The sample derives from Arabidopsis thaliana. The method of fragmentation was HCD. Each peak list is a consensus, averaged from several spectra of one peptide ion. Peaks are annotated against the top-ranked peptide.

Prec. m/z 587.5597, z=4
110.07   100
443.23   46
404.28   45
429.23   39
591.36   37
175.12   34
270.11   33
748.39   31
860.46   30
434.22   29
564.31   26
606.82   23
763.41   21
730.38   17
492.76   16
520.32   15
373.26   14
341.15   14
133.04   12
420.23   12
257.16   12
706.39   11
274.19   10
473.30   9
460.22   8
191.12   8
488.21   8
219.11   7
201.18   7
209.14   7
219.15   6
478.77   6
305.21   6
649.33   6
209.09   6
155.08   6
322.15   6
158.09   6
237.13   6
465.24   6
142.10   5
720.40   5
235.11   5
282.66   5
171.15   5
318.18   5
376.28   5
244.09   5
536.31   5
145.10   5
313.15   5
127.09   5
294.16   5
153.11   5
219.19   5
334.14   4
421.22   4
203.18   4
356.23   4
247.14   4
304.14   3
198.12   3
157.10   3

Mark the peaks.
y1 +R 175.12 | y2 +V 274.19 | y3 +V 373.26 | y4 +F 520.32 | y5 +A 591.36 | y6 +D 706.39 | y7 +G 763.41 | y8 +P 860.46 | b1 +[+304.2054]-V 404.28 | b2 +C[+57.0215] 564.31 | b4 +PS 748.39 | b5^2+ +H 443.23 | b6^2+ +V 492.76 | b8^2+ +LD 606.82 | y1-NH3 158.09 | y2-NH3 257.16 | y3-NH3 356.23 | b4-H2O 730.38 | b5-H2O^2+ 434.22 | a1 376.28 | a2 536.31 | a4 720.40 | int PG-CO 127.09 | int PG 155.08 | int AF-CO 191.12 | int HV-CO 209.14 | int AF 219.11 | int FV-CO 219.15 | int HV 237.13 | int GDA 244.09 | int FV 247.14 | int PGD 270.11 | int PSH-H2O 304.14 | int AFV 318.18 | int PSH 322.15 | int DAF 334.14 | int PGDA 341.15 | int PSHV 421.22 | int HVLD 465.24 | int DFQP 488.21 | int PSHVLD 649.33 | immonium H 110.07 | immonium C(cam) 133.04 | tag ion 305.21

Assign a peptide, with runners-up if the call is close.
[+304.2054]-VC[+57.0215]PSHVLDFQPGDAFVVR, probability 99%

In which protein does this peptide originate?
Beta carbonic anhydrase 1, chloroplastic (BCA1, P27140), residues 172 to 189.

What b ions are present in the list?
b1, b2, b4, b5, b6 and b8.